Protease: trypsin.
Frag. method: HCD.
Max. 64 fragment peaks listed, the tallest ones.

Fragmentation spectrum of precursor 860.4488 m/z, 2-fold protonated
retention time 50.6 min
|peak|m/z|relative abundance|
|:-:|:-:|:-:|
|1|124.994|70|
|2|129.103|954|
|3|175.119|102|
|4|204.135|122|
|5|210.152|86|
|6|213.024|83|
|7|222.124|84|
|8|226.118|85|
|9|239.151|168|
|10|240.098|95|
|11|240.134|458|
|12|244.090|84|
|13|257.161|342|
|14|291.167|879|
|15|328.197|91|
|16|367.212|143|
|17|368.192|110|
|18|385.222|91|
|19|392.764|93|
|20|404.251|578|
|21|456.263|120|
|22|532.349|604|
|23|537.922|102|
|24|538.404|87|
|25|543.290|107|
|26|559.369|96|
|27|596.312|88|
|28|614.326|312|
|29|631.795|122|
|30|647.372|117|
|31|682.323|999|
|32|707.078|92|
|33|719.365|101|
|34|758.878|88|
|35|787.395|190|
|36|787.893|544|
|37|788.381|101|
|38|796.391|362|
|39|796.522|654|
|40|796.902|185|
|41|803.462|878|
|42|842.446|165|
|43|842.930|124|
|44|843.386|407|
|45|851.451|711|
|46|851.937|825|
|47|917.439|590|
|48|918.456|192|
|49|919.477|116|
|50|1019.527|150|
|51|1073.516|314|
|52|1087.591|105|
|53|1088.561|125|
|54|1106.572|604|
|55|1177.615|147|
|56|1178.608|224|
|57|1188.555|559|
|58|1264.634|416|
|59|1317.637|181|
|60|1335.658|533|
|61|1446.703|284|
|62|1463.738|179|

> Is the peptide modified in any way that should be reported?
No.

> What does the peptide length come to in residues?
17 residues long.

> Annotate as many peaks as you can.
204.135 (y2); 291.167 (y3); 404.251 (y4); 532.349 (y5); 647.372 (y6); 803.462 (y8); 1019.527 (y10); 1106.572 (y11); 1177.615 (y12); 1264.634 (y13); 1335.658 (y14); 1463.738 (y15); 796.391 (y16++); 257.161 (b2); 385.222 (b3); 456.263 (b4); 543.290 (b5); 614.326 (b6); 917.439 (b9); 1073.516 (b11); 1188.555 (b12); 758.878 (b15++); 787.395 (b16++); 129.103 (y1-H2O); 1088.561 (y11-H2O); 1446.703 (y15-NH3); 787.893 (y16-NH3++); 239.151 (b2-H2O); 240.134 (b2-NH3); 367.212 (b3-H2O); 368.192 (b3-NH3); 596.312 (b6-H2O); 851.451 (precursor-H2O++); 851.937 (precursor-NH3++)

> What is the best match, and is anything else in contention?
1. KQQASASTDGVDKLSGK (99%)

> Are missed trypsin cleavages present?
No cut occurred after K1 and K13, so the count is 2.

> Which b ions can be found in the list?
b2, b3, b4, b5, b6, b9, b11, b12, b15 and b16.

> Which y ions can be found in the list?
y2, y3, y4, y5, y6, y8, y10, y11, y12, y13, y14, y15 and y16.

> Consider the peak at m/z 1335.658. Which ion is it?
The annotation at m/z 1335.658 is y14, which stands for the last 14 residues (ASASTDGVDKLSGK), charge 1+.